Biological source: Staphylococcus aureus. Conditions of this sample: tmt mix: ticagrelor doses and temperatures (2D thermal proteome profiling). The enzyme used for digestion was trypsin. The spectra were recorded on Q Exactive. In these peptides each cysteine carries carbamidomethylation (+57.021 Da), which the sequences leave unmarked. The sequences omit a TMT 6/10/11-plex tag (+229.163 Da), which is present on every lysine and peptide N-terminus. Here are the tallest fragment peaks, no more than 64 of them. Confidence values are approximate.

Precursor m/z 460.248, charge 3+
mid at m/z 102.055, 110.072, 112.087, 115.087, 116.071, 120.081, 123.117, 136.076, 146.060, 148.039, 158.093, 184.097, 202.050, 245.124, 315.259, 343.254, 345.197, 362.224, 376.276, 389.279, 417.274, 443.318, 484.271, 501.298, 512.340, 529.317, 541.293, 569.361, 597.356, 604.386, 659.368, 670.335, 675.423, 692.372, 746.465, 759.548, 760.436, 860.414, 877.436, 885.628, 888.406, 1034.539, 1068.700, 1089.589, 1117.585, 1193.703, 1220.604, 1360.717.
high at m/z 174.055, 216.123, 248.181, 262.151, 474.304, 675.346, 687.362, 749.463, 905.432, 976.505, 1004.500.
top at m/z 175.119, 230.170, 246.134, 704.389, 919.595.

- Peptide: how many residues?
  Number of residues: 9.

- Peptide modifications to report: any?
  Yes. To report: dioxidation on W5.

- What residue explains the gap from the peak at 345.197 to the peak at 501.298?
  The residue matching the gap of 156.101 is arginine (R), residue mass 156.101.

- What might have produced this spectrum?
  DRGEW[+31.9898]VISR
Certainty: 0.90

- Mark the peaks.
  230.170  whole tag
175.119  y1
905.432  b5
976.505  a6
687.362  b4
675.346  y5-NH3
474.304  y4
1004.500  b6
262.151  y2
158.093  y1-NH3
112.087  immonium R-NH3
541.293  b3-NH3
245.124  y2-NH3
1034.539  y8
877.436  a5
888.406  b5-NH3
692.372  y5
345.197  b1
1089.589  a7
1117.585  b7
102.055  immonium E
670.335  b4-NH3
501.298  b2
659.368  a4
484.271  b2-NH3